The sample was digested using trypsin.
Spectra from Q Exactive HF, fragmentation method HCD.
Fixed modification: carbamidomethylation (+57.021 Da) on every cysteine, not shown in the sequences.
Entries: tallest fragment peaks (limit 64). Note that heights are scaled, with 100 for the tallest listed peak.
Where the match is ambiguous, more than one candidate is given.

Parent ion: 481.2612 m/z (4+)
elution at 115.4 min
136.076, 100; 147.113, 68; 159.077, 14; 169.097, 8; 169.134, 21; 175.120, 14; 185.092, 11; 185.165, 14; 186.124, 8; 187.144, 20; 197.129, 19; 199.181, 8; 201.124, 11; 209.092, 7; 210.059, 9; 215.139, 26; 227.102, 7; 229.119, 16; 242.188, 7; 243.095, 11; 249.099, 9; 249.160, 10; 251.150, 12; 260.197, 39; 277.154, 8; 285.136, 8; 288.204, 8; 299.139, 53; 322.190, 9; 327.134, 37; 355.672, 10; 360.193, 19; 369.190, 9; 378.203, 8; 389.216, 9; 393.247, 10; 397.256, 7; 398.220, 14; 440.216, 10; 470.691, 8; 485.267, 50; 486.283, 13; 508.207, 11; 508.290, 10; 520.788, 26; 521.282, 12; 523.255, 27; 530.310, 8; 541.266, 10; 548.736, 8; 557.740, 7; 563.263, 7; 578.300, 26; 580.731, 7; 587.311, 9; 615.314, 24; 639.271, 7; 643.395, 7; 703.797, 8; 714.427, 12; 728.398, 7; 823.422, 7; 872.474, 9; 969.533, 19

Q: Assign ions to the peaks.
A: y1 +K 147.113 | y2 +I 260.197 | y7 872.474 | y8 +P 969.533 | y8++ 485.267 | y9++ +A 520.788 | y10++ +D 578.300 | b2 +YY 327.134 | b3 +I 440.216 | b4 +T 541.266 | y2-H2O 242.188 | b4-H2O 523.255 | a2 299.139 | int AP 169.097 | int IT-CO 187.144 | int IT-H2O 197.129 | int ID-CO 201.124 | int IT 215.139 | int ID 229.119 | int YI-CO 249.160 | int YI 277.154 | int YIT-H2O 360.193 | int YIT 378.203 | immonium Y 136.076

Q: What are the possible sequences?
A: YYITIIDAPGHRDFIK
Match confidence: 99%